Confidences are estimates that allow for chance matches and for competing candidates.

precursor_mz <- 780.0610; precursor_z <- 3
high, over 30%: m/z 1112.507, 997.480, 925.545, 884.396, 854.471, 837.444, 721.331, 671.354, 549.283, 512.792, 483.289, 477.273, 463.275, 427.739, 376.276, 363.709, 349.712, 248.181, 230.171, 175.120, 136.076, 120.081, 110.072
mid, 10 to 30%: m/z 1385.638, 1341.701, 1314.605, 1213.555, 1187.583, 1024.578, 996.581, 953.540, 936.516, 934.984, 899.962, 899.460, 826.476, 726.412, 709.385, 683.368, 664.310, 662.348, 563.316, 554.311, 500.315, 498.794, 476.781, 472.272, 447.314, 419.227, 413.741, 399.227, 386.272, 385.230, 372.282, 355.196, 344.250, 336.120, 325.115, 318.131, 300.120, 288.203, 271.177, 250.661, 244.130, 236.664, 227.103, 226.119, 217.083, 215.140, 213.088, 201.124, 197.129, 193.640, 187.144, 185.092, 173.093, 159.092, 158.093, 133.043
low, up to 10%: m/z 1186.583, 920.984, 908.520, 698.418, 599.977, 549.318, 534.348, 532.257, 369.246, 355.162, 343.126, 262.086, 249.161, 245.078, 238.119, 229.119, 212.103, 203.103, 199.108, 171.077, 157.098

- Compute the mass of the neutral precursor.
  Neutral mass = 3 × (m/z − 1.00728) = 2337.161 Da.

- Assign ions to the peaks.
  b11++	671.35
y4+	549.28
y7+	884.40
b6++	427.74
y8+	997.48
y6+	721.33
intact tag	230.17
b6+	854.47
imm(Y)	136.08
y1+	175.12
b6-NH3+	837.44
a7+	925.55
b7++	477.27
b4++	363.71
b8++	512.79
b2-NH3+	483.29
y9+	1112.51
y10+	1213.56
b11+	1341.70
a8+	996.58
b4-NH3+	709.39
b4+	726.41
b7+	953.54
y12+	1385.64
b1+	386.27
b5++	399.23
imm(C(cam))	133.04
y11+	1314.61
b11-H2O++	662.35
TT-H2O internal	185.09
PE internal	227.10
b9-H2O++	554.31
TL-CO internal	187.14
b2+	500.32
y5+	664.31
b7-NH3+	936.52
TTD-H2O internal	300.12
DL-CO internal	201.12
TD internal	217.08
y2-NH3+	271.18
y2+	288.20
a6+	826.48
YGN[+0.9840] internal	336.12
y1-NH3+	158.09
TTD internal	318.13
b2++	250.66
AT internal	173.09
b8+	1024.58
b1++	193.64
TL-H2O internal	197.13
TL internal	215.14
b4-NH3++	355.20
b6-NH3++	419.23
b9++	563.32
PEAG internal	355.16
y4-NH3+	532.26
C[+57.0215]T internal	262.09
PE-CO internal	199.11
a4+	698.42
TT internal	203.10
DL internal	229.12
GV internal	157.10
NP internal	212.10

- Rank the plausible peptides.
  [+229.1629]-RNPEAGVATTDLYGN[+0.9840]C[+57.0215]TLR - firm

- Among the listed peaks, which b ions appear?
  b1, b2, b4, b5, b6, b7, b8, b9 and b11.

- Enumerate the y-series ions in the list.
  y1, y2, y4, y5, y6, y7, y8, y9, y10, y11 and y12.